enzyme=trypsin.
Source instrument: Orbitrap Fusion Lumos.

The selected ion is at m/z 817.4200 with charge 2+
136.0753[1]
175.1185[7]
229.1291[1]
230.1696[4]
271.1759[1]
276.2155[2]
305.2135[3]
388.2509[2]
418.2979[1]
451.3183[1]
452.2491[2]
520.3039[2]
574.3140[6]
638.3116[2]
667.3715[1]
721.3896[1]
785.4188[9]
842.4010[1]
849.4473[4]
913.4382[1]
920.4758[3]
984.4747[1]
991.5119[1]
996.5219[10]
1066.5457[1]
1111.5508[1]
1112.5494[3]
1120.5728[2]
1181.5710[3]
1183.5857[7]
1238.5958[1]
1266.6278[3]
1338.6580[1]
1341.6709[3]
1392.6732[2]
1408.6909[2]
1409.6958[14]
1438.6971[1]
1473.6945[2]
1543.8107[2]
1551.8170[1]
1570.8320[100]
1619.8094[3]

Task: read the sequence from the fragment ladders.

Since the precursor at m/z 817.4200 has charge 2+, its neutral mass is 1632.825 Da.

y series (read from the C-terminus; start 19.018, water plus a proton):
y1 175.1185: +156.1007 = R
y(n) 721.3896: +546.2711 = residues not identified by this step
y(n) 849.4473: +128.0577 = a gap (could be Q, or A + G, in either order)
y(n) 996.5219: +147.0746 = F
y(n) 1111.5508: +115.0289 = D
From the last y ion to the whole peptide (MH+): 522.28 = a gap (could be A + M(+15.99), or M + S, after taking off the terminal +304.21, in either order)

b series read N-terminus first; origin at a proton (1.007):
b1 452.2491: +451.2418 = M(+15.99) with the terminal +304.21
b(n) 638.3116: +186.0625 = a gap (could be W, or A + D, or E + G, in either order)
b(n) 842.4010: +204.0894 = a gap (could be F + G, in either order)
b(n) 913.4382: +71.0372 = A
b(n) 984.4747: +71.0365 = A

Given the precursor mass, the b ion at 452.2491 and the y ion at 1111.5508 break bonds that are 71.04 apart: A
Given the precursor mass, the b ion at 842.4010 and the y ion at 849.4473 break bonds that are 57.01 apart: G
Given the precursor mass, the b ion at 984.4747 and the y ion at 175.1185 break bonds that are 475.25 apart: residues not identified by this step

That gives (+304.21)-M(+15.99)ADFGAA{475.25}R; these steps do not settle the rest.

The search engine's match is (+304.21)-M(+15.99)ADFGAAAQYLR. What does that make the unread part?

The gap of 475.25 is AQYL, calculated 475.243.
Whole peptide: calculated 1632.825 Da, measured 1632.825.

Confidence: 99%
Identified fragments: {"y9": 996.5219, "precursor-CH4SO(2+)": 785.4188, "y1": 175.1185, "b3-CH4SO": 574.3140, "y8": 849.4473, "tag ion": 305.2135, "b7-CH4SO": 920.4758, "b3": 638.3116, "b1": 452.2491, "b6": 913.4382, "y10": 1111.5508, "b5": 842.4010, "b7": 984.4747, "b8-CH4SO": 991.5119, "y2-NH3": 271.1759, "Y immonium": 136.0753, "y6": 721.3896}